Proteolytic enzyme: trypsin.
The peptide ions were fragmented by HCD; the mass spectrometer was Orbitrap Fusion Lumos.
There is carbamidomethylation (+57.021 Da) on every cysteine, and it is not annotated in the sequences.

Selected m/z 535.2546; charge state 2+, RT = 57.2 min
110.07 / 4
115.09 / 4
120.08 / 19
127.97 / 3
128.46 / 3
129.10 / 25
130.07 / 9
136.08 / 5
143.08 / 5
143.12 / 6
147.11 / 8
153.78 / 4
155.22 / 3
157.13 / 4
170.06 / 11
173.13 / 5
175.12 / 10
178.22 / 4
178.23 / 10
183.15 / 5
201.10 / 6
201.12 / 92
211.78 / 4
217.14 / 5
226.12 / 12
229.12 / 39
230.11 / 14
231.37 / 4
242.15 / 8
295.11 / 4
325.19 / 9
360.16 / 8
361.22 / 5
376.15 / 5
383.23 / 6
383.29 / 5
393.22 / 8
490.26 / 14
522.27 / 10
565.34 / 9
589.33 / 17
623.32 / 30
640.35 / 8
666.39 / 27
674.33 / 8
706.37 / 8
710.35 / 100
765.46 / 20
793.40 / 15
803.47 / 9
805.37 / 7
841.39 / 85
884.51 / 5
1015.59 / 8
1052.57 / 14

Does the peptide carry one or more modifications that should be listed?
No, none.

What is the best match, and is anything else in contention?
DLMSTEAFR (99%)

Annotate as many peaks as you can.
[(175.12, "y1"), (393.22, "y3"), (522.27, "y4"), (623.32, "y5"), (710.35, "y6"), (841.39, "y7"), (229.12, "b2"), (360.16, "b3"), (201.12, "a2"), (120.08, "immonium F")]

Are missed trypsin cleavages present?
No site was missed.

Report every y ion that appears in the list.
y1, y3, y4, y5, y6 and y7.

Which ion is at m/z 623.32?
m/z 623.32 is due to y5, that is, the last 5 residues (TEAFR), charge 1+.

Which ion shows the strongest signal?
m/z 710.35 is due to y6, that is, the last 6 residues (STEAFR), charge 1+.